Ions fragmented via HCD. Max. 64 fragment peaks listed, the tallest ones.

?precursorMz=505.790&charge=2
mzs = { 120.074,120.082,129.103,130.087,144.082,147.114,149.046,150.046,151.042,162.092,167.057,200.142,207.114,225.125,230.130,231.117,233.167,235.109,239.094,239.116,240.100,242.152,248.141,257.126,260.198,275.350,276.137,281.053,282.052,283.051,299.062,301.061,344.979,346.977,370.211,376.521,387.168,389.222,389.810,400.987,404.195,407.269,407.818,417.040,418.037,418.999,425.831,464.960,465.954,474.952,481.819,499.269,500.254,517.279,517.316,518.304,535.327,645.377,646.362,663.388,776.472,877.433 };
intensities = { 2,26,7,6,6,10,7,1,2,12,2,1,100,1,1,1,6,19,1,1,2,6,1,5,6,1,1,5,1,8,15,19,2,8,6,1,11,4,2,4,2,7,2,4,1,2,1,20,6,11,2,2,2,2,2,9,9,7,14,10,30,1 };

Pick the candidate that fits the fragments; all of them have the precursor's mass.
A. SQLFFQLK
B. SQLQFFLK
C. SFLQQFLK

Answer: C

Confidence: 99%
Peak assignments:
Imm-F	120.082
y1-H2O+	129.103
y1-NH3+	130.087
y1+	147.114
a2+	207.114
b2+	235.109
internal-LQ	242.152
internal-QF-CO	248.141
internal-QQ	257.126
y2+	260.198
internal-QF	276.137
internal-LQQ	370.211
internal-FLQ	389.222
internal-QQF	404.195
y3+	407.269
internal-FLQQ	517.279
y4-H2O+	517.316
y4-NH3+	518.304
y4+	535.327
y5-NH3+	646.362
y5+	663.388
y6+	776.472